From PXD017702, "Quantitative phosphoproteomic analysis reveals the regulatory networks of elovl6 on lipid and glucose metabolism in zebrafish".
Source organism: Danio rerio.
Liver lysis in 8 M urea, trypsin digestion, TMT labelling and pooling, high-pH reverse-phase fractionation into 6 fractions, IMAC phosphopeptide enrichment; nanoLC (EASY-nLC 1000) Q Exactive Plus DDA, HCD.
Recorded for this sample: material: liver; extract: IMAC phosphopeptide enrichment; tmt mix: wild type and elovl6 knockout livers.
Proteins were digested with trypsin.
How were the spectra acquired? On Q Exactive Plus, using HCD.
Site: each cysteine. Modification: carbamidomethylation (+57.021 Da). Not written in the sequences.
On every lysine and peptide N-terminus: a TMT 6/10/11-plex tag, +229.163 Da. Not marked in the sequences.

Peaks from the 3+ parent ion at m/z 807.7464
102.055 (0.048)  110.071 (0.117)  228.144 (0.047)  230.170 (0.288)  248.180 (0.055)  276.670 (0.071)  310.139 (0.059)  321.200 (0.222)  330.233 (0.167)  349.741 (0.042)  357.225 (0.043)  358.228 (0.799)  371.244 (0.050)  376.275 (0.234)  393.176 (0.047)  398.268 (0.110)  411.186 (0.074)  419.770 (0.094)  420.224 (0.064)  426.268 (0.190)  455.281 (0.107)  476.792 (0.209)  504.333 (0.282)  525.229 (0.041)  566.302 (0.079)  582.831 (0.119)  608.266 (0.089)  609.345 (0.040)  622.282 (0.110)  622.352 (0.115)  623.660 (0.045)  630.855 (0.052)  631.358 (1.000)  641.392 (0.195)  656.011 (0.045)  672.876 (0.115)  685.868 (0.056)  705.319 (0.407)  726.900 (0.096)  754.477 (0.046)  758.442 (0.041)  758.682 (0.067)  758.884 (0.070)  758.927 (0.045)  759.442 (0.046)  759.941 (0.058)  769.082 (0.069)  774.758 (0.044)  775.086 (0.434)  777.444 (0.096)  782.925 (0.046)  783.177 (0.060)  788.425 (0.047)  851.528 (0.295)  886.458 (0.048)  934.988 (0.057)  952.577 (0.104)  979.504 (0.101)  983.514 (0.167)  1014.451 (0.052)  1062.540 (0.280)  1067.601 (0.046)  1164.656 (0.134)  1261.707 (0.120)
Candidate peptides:
- QPPPQSDT(+79.97)PPDTPLHQK (98%)
Chemical formula: C98[13C]8H168N25[15N]2O35P; Monoisotopic mass: 2420.2143 Da; Precursor error: +1.3 ppm; Explained intensity: 75%; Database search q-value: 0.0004; From protein: Tyrosine-protein phosphatase non-receptor type 9 (ptpn9b, F1QTI4); Protein positions: 338-354; Taxon: Danio rerio; Order not fixed by the main ion series: P3-Q5, S6-D7
Fragment assignments: 631.358 [y9++], 358.228 [b1+], 775.086 [p-H3PO4+++], 851.528 [y5+], 230.170 [tag ion], 504.333 [y2+], 1062.540 [b8-H3PO4+], 376.275 [y1+], 321.200 [y3++], 476.792 [y6++], 641.392 [y3+], 426.268 [y5++], 330.233 [a1+], 983.514 [y16-H3PO4++], 1164.656 [y8+], 1261.707 [y9+], 582.831 [y8++], 110.071 [imm(H)], 672.876 [y10-H3PO4++], 622.352 [y9-H2O++], 622.282 [internal PPPQSD], 455.281 [b2+], 952.577 [y6+], 979.504 [b7+], 777.444 [b5+], 411.186 [internal PPDT], 420.224 [internal PPPQ], 310.139 [internal PPD], 934.988 [y15-H3PO4++], 886.458 [y14-H3PO4++], 1067.601 [y7+], 754.477 [y4+], 525.229 [internal PPQSD]